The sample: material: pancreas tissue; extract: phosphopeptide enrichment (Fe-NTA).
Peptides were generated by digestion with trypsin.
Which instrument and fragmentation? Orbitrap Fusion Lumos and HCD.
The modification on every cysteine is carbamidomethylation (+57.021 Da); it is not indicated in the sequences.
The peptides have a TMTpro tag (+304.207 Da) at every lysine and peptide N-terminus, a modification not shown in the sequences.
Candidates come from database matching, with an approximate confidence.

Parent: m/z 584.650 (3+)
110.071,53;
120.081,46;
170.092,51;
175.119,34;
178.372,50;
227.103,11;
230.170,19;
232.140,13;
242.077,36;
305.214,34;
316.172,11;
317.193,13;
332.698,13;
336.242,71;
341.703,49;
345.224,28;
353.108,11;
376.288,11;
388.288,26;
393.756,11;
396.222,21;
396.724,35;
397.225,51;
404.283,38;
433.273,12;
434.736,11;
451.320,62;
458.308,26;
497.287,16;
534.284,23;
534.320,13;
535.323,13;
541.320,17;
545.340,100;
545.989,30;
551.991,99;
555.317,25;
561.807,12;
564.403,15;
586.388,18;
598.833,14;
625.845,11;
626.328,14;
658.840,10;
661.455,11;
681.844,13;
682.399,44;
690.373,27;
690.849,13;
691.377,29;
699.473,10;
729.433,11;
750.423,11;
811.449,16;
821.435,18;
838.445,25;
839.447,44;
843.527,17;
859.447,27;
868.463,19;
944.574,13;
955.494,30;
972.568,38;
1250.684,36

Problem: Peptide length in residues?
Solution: The peptide is 13 residues long.

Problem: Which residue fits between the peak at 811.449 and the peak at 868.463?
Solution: It works out to 57.014, which fits glycine (G) (residue mass 57.021).

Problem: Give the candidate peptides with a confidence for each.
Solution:
1) VIS(ph)LSGEHSIIGR - high, 98%

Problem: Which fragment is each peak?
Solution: 175.119 is y1 +R; 232.140 is y2 +G; 345.224 is y3 +I; 458.308 is y4 +I; 545.340 is y5 +S; 682.399 is y6 +H; 341.703 is y6^2+; 811.449 is y7 +E; 868.463 is y8 +G; 434.736 is y8^2+; 955.494 is y9 +S; 404.283 is b1 +V; 332.698 is y6-H2O^2+; 1250.684 is y12-H3PO4; 625.845 is y12-H3PO4^2+; 586.388 is b3-H3PO4; 699.473 is b4-H3PO4; 843.527 is b6-H3PO4; 972.568 is b7-H3PO4; 555.317 is b8-H3PO4^2+; 598.833 is b9-H3PO4^2+; 376.288 is a1; 551.991 is precursor-H3PO4^3+; 110.071 is imm(H); 305.214 is cleaved tag

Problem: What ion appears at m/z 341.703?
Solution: m/z 341.703 is y6^2+: the last 6 residues (HSIIGR), charge 2+.

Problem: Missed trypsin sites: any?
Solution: None were missed.

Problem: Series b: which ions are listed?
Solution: b1.